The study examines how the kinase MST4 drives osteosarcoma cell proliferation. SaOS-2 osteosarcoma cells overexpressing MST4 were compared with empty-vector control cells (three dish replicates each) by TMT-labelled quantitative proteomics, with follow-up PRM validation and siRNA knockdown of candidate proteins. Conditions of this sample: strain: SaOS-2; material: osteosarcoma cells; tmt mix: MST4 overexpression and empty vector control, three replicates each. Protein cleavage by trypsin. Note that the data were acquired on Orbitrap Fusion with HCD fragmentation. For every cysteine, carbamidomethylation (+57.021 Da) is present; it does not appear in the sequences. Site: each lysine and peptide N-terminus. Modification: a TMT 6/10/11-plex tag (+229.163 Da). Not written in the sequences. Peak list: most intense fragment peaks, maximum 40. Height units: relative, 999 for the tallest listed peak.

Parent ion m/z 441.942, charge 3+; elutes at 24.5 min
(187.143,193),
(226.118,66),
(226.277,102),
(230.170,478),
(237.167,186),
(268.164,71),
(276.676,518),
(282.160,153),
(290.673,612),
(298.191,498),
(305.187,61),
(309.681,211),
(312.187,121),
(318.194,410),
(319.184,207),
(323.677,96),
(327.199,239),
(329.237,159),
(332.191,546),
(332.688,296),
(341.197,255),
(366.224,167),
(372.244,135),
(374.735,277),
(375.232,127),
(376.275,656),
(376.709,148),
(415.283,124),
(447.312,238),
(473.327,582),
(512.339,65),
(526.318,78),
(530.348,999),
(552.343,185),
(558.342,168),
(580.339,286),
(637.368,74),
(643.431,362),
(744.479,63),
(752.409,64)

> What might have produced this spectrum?
VNHTLGPK, probability 99%

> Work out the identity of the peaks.
- 230.17: cleaved tag
- 237.17: y2^2
- 268.16: int LGP
- 282.16: b3-NH3^2
- 290.67: b3^2
- 329.24: b1
- 332.19: b4-H2O^2
- 341.20: b4^2
- 376.28: y1
- 415.28: a2
- 473.33: y2
- 512.34: y3-H2O
- 530.35: y3
- 552.34: a3
- 580.34: b3
- 643.43: y4
- 744.48: y5